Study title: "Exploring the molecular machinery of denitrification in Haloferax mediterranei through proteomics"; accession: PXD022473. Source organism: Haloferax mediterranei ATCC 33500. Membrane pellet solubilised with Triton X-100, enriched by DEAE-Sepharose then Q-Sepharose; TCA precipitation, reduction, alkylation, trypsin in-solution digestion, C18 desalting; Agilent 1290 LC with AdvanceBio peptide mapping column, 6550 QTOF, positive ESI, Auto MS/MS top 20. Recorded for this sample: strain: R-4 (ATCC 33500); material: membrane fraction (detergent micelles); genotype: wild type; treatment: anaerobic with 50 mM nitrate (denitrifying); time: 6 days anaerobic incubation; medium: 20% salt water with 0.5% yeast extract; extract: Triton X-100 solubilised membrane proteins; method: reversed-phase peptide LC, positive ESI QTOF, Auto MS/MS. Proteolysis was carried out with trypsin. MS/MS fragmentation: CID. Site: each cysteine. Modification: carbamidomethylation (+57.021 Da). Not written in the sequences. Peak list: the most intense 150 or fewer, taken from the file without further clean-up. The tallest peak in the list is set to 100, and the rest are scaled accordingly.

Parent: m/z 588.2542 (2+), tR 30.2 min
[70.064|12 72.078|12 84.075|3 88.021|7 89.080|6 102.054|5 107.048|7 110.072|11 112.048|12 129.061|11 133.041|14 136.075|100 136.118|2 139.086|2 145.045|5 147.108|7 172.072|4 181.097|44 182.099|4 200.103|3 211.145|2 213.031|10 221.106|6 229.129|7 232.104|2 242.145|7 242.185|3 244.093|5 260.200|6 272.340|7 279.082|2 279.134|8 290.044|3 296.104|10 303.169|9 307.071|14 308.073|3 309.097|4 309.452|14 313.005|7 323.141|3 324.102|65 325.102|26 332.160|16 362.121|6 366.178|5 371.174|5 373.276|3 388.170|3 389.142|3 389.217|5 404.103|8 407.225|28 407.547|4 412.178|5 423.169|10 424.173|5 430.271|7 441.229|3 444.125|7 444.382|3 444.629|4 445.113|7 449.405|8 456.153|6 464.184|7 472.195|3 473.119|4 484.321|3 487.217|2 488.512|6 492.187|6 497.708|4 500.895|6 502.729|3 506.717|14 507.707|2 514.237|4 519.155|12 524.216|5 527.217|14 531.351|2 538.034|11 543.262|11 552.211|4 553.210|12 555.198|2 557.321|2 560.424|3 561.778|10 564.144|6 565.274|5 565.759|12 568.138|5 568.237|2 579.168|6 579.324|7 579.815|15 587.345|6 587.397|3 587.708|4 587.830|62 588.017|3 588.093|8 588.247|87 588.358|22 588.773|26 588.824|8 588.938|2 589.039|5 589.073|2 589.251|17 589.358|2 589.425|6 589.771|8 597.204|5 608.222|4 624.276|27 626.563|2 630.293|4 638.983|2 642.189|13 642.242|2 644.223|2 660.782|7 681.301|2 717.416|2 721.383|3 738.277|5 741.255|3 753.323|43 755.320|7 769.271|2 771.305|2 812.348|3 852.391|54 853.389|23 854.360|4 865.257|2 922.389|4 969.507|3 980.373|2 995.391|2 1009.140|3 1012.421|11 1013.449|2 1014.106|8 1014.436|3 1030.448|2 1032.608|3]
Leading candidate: YCVEGCPYK (prob. 0.90)
Chemical formula: C51H74N12O16S2 | Calculated monoisotopic mass: 1174.4787 Da | Matched intensity: 37% | From protein: Respiratory nitrate reductase subunit beta (narH, I3R9M8) | Residues: 186-194 | Measured neutral mass: 1174.494 Da | Order not fixed by the main ion series: G5-C6, P7-K9
Annotated peaks: {"70.064": "Imm-P", "102.054": "Imm-E", "136.075": "Imm-Y", "296.104": "a2", "324.102": "b2", "389.217": "y3-H2O", "407.225": "y3", "423.169": "b3", "424.173": "b3 iso1", "497.708": "y8-H2O^2", "506.717": "y8^2", "524.216": "a4", "552.211": "b4", "588.247": "precursor^2", "624.276": "y5", "753.323": "y6", "769.271": "b6", "852.391": "y7", "853.389": "y7 iso1", "995.391": "y8-NH3", "1012.421": "y8"}